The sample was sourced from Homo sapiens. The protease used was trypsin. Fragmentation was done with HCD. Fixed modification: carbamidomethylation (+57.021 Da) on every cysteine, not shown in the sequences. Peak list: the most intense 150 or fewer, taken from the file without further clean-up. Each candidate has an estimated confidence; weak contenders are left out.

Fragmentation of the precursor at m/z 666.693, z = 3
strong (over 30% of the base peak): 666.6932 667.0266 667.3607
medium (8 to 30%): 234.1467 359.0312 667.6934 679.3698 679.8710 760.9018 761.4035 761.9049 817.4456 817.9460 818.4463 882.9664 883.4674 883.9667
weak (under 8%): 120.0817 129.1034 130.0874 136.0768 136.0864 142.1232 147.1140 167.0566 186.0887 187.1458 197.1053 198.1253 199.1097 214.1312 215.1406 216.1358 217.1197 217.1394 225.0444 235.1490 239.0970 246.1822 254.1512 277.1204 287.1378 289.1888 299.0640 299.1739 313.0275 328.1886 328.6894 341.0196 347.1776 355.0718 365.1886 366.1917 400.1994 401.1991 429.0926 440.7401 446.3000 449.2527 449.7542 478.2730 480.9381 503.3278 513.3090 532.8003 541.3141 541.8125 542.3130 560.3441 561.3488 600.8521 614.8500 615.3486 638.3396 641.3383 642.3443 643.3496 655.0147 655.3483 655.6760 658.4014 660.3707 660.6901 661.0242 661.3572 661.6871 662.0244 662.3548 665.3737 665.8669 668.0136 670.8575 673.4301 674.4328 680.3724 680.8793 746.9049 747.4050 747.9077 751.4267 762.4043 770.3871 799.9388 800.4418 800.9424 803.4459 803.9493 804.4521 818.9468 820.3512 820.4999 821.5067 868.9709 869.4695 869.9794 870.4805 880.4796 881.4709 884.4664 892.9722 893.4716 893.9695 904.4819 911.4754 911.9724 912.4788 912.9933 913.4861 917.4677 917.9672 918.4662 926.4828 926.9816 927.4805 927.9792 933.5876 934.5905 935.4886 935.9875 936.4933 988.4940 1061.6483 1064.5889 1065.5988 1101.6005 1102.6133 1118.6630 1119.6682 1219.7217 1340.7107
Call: GRGEVRLELAFEYLMSK [0.99]
Formula: C89H144N24O26S
Intensity explained: 81%
Bonds covered: 12 of 16
Protein: Sorting nexin-17 (SNX17, Q15036)
Location: 340-356
Taxon: Homo sapiens
Order not fixed by the main ion series: G1-R2, G3-E4, V5-R6, L7-E8
Fragment annotation: 147.1140 [y1] | 234.1467 [y2] | 365.1886 [y3] | 478.2730 [y4] | 641.3383 [y5] | 770.3871 [y6] | 988.4940 [y8] | 799.9388 [y13++] | 892.9722 [y15++] | 214.1312 [b2] | 400.1994 [b4] | 328.1886 [b6++] | 449.2527 [b8++] | 541.3141 [b10++] | 614.8500 [b11++] | 679.3698 [b12++] | 760.9018 [b13++] | 817.4456 [b14++] | 882.9664 [b15++] | 926.4828 [b16++] | 129.1034 [y1-H2O] | 130.0874 [y1-NH3] | 216.1358 [y2-H2O] | 217.1197 [y2-NH3] | 347.1776 [y3-H2O] | 197.1053 [b2-NH3] | 638.3396 [b6-NH3] | 751.4267 [b7-NH3] | 880.4796 [b8-NH3] | 440.7401 [b8-NH3++] | 1064.5889 [b10-NH3] | 532.8003 [b10-NH3++] | 1340.7107 [b12-NH3] | 670.8575 [b12-NH3++] | 660.6901 [precursor-H2O+++] | 666.6932 [precursor+++] | 277.1204 [FE internal] | 120.0817 [F immonium] | 136.0768 [Y immonium] | 217.1394 [y2-H2O isotope] | 235.1490 [y2 isotope] | 328.6894 [b6++ isotope] | 366.1917 [y3 isotope] | 401.1991 [b4 isotope] | 449.7542 [b8++ isotope] | 541.8125 [b10++ isotope] | 542.3130 [b10++ 2nd isotope] | 615.3486 [b11++ isotope] | 642.3443 [y5 isotope] | 643.3496 [y5 2nd isotope] | 661.0242 [precursor-H2O+++ isotope] | 661.3572 [precursor-H2O+++ 2nd isotope] | 661.6871 [precursor-H2O+++ 3rd isotope] | 667.0266 [precursor+++ isotope] | 667.3607 [precursor+++ 2nd isotope] | 667.6934 [precursor+++ 3rd isotope] | 679.8710 [b12++ isotope] | 680.3724 [b12++ 2nd isotope] | 680.8793 [b12++ 3rd isotope] | 761.4035 [b13++ isotope] | 761.9049 [b13++ 2nd isotope] | 762.4043 [b13++ 3rd isotope] | 800.4418 [y13++ isotope] | 800.9424 [y13++ 2nd isotope] | 817.9460 [b14++ isotope] | 818.4463 [b14++ 2nd isotope] | 818.9468 [b14++ 3rd isotope] | 883.4674 [b15++ isotope] | 883.9667 [b15++ 2nd isotope] | 884.4664 [b15++ 3rd isotope] | 893.4716 [y15++ isotope] | 893.9695 [y15++ 2nd isotope] | 926.9816 [b16++ isotope] | 927.4805 [b16++ 2nd isotope] | 927.9792 [b16++ 3rd isotope] | 1065.5988 [b10-NH3 isotope]